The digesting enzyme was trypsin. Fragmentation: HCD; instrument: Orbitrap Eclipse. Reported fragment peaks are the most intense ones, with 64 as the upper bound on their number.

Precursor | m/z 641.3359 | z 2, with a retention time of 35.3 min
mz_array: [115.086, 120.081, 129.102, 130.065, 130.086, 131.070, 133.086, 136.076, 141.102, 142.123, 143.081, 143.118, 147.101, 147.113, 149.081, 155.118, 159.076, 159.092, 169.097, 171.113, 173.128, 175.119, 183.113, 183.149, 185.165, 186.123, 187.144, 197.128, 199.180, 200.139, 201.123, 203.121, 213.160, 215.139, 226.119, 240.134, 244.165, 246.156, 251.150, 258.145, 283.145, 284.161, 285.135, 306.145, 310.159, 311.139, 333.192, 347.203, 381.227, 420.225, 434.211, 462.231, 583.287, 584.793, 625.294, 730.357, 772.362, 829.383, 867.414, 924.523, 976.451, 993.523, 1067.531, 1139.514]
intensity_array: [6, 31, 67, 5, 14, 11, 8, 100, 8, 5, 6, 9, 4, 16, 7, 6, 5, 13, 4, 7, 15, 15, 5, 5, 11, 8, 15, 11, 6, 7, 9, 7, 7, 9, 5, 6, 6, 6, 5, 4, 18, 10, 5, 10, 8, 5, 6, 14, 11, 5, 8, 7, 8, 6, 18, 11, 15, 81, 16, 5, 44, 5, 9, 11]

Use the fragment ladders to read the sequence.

Precursor m/z = 641.3359, charge = 2+, neutral mass = 1280.657 Da.

The y series goes from the C-terminus, and its starting value is water plus a proton (19.018):
y1 147.113: +128.095 = K
y2 333.192: +186.079 = W
y3 420.225: +87.033 = S
y4 583.287: +163.062 = Y
y5 730.357: +147.070 = F
y6 867.414: +137.057 = H
y8 1067.531: +200.117 = possibly L/I + S, or T + V (order not shown)
Last y ion to whole peptide (MH+): 214.13 = possibly L/I + T (order not shown)

Sequence with mass gaps: <214.13><200.117>HFYSWK.

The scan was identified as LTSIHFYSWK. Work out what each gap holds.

Gap 214.13 -> LT (214.132)
Gap 200.117 -> SI (200.116)
Total: 1280.655 Da calculated, 1280.657 Da from the precursor.

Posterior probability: 99%
Fragment annotation: y1 147.113, y2 333.192, y3 420.225, y4 583.287, y5 730.357, y6 867.414, y6 2+ 434.211, y8 1067.531, y9 2+ 584.793, b2 215.139, y1-H2O 129.102, y1-NH3 130.086, b2-H2O 197.128, b3-H2O 284.161, a2 187.144, imm. F 120.081, imm. Y 136.076, imm. W 159.092
Apparently also in the isolation window: AAYFGFYDTAR, 2+, precursor 641.30. Ions: b2 143.081, y1 175.119, y2 246.156, b3 306.145, y3 347.203, y4 462.231, y5 625.294, y6 772.362, y7 829.383, y8 976.451, y9 1139.514